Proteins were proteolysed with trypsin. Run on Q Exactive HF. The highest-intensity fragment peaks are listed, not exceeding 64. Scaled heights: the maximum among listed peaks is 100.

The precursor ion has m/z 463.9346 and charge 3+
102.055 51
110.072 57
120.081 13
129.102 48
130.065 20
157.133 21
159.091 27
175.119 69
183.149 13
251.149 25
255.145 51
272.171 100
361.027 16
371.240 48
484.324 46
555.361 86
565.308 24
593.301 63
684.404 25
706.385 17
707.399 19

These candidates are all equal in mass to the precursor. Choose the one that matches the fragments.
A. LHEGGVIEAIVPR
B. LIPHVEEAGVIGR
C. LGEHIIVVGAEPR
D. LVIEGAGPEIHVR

The peptide is LHEGGVIEAIVPR (A).

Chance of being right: 99%
Ions assigned: 102.055 is imm. E; 110.072 is imm. H; 175.119 is y1; 251.149 is b2; 255.145 is y2-17; 272.171 is y2; 371.240 is y3; 484.324 is y4; 555.361 is y5; 565.308 is a6; 593.301 is b6; 684.404 is y6; 706.385 is b7